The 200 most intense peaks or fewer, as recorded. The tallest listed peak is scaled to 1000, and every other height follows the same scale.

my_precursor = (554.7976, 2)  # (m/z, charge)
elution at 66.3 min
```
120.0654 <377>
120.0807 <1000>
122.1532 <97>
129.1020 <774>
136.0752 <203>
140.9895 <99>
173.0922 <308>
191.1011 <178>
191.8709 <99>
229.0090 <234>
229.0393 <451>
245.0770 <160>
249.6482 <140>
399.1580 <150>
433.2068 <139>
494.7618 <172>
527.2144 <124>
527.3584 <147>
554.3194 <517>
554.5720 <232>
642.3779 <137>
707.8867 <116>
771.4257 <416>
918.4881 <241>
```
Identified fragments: 120.0654 y1 +T; 191.1011 y2 +A; 527.3584 b5; 642.3779 b6 +D; 771.4257 b7 +E; 918.4881 b8 +F; 173.0922 y2-H2O; 245.0770 int DE; 120.0807 immonium F
Possible sequences:
- KITALDEFAT: 0.99
Formula: C50H81N11O17; Matched intensity: 46%; Bonds covered: 5 of 9; Species: Homo sapiens; Neutral mass: 1107.581 Da; Residues whose order the peaks leave open: K1-L5

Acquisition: The origin of the sample is Homo sapiens. Peptides were produced with Lys-N as the protease. The spectra come from Orbitrap Eclipse, and fragmentation was by HCD.